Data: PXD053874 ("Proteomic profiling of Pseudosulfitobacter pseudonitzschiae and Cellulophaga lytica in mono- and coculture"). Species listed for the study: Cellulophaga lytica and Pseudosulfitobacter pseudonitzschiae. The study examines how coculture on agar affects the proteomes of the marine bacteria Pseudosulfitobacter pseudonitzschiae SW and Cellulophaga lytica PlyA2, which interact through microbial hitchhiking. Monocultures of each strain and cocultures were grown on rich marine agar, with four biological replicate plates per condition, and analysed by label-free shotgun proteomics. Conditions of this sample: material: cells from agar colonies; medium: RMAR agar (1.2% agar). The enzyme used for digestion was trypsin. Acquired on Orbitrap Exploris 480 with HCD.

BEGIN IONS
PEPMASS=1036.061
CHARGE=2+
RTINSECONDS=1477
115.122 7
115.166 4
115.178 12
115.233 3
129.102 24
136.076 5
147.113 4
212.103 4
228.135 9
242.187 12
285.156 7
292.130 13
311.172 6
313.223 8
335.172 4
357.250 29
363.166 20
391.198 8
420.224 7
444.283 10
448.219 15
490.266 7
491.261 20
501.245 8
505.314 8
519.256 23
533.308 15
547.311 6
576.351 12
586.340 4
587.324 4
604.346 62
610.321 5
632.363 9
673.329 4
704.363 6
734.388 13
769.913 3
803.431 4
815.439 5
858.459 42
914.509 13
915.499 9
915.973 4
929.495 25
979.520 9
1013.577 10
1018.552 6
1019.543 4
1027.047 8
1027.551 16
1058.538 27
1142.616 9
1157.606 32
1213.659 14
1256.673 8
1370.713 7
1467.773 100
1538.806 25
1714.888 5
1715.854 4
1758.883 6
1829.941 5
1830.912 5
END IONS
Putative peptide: LKAGYAPNVVEAPESTSPLK
Match confidence: confident
Modified residues: none; Molecular formula: C93H151N23O30; Monoisotopic mass: 2070.0997 Da; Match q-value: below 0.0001; From protein: Electron transfer flavoprotein alpha subunit (Celly_1954, F0RD75); Organism: Cellulophaga lytica; Residues whose order the peaks leave open: G4-Y5, P13-E14, S15-T16, P18-L19
Assignments: 129.102 y1-H2O | 136.076 immonium Y | 147.113 y1 | 212.103 int PN | 242.187 b2 | 292.130 int AGY | 311.172 int PNV | 313.223 b3 | 357.250 y3 | 363.166 int AGYA | 420.224 int KAGY | 444.283 y4 | 505.314 a5 | 533.308 b5 | 576.351 a6 | 586.340 b6-H2O | 587.324 b6-NH3 | 604.346 b6 | 610.321 int PNVVEA | 632.363 y6 | 734.388 y14^2+ | 769.913 y15^2+ | 815.439 b8 | 858.459 y8 | 914.509 b9 | 929.495 y9 | 979.520 y19^2+ | 1013.577 b10 | 1027.047 prec-H2O^2+ | 1027.551 prec-NH3^2+ | 1058.538 y10 | 1142.616 b11 | 1157.606 y11 | 1213.659 b12 | 1256.673 y12 | 1370.713 y13 | 1467.773 y14 | 1538.806 y15 | 1758.883 y17 | 1829.941 y18